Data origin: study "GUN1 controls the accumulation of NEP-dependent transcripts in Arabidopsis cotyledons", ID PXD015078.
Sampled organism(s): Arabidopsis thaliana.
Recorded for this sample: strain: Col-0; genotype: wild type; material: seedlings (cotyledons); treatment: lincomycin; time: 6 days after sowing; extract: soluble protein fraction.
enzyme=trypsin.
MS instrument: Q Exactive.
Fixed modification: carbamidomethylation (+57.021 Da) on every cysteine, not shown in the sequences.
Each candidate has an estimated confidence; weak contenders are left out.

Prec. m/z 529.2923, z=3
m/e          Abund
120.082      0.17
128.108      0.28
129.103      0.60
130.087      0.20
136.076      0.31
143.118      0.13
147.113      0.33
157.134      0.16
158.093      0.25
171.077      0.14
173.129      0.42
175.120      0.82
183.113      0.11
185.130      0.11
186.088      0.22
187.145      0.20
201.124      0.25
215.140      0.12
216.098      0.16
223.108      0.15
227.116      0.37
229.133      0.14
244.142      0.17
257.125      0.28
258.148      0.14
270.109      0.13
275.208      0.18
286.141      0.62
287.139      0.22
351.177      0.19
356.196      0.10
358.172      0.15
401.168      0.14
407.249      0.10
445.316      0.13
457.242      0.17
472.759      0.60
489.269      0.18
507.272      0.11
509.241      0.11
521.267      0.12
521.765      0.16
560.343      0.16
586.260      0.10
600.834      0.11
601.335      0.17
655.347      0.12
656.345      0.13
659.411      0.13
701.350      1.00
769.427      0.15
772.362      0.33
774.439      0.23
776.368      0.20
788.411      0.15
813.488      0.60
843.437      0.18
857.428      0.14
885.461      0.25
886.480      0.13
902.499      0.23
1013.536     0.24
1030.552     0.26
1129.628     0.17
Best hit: VTNAAVQQDVDAVKK
P(correct): 0.99
Close rivals: none
Calculated monoisotopic mass: 1584.8471 Da; Precursor mass error: +5.0 ppm; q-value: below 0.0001; Observed mass: 1584.855 Da
Peak assignments:
129.103 → y1-H2O
130.087 → y1-NH3
147.113 → y1
173.129 → a2
183.113 → b2-H2O
201.124 → b2
257.125 → internal NAA
275.208 → y2
286.141 → internal VDA
356.196 → internal VQQ
358.172 → internal TNAA
401.168 → internal DVDA
445.316 → y4
457.242 → b5
507.272 → y9-NH3²⁺
560.343 → y5
600.834 → y11²⁺
659.411 → y6
774.439 → y7
885.461 → y8-NH3
902.499 → y8
1013.536 → y9-NH3
1030.552 → y9
1129.628 → y10